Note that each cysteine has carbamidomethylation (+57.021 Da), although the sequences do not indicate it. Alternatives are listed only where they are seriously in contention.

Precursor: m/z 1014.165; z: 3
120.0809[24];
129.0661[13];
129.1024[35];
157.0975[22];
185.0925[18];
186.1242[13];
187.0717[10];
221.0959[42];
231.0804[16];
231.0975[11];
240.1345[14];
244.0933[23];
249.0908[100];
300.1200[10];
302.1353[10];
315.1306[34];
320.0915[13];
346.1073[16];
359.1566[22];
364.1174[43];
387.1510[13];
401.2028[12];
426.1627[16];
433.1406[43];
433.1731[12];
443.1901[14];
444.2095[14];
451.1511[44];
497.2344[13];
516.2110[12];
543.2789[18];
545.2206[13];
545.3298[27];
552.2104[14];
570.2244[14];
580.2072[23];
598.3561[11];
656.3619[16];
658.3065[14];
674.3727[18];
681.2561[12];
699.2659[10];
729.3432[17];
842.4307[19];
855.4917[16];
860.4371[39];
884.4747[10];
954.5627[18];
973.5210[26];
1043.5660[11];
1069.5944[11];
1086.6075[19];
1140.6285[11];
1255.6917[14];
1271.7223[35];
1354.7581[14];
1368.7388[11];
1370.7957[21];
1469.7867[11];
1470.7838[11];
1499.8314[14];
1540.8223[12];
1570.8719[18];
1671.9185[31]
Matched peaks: y5 (545.3298); y6 (674.3727); y8 (860.4371); y9 (973.5210); y10 (1086.6075); y12 (1271.7223); y13 (1370.7957); y14 (1499.8314); y15 (1570.8719); y16 (1671.9185); b2 (249.0908); b3 (364.1174); b4 (451.1511); b6 (699.2659); y6-H2O (656.3619); y8-H2O (842.4307); b2-CH4SO (185.0925); b2-H2O (231.0804); b3-CH4SO (300.1200); b3-H2O (346.1073); b4-CH4SO (387.1510); b4-H2O (433.1406); b5-H2O (580.2072); b6-H2O (681.2561); a2 (221.0959); internal-VG-CO (129.1024); internal-VG (157.0975); internal-GK (186.1242); internal-AD (187.0717); internal-TE (231.0975); internal-DQ (244.0933); internal-TAE (302.1353); internal-QAD (315.1306); internal-TEQ (359.1566); internal-VTAE (401.2028); internal-QADQ (443.1901); internal-DQVT (444.2095); imm. F (120.0809)
Peptide call: M(+15.99)TDSFTEQADQVTAEVGKLLGEEKVDAI, very strong
Modifications: oxidation on M1
Matched intensity: 73%
Cleavages seen: 14 of 27
Source protein: Dihydropteridine reductase (QDPR, P09417)
Protein positions: 56-83
Order not shown by the fragments: M1-T2, F5-T6, E7-V12, G17-K18, G21-E22, K24-I28

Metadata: The biological material was derived from Homo sapiens. Experimental condition: clinical group: histologically normal; time: fetal; material: liver; extract: basic reversed-phase peptide fractionation; method: basic reversed-phase fractionation, LTQ Orbitrap Elite; fraction: 21. Fragmentation technique: HCD.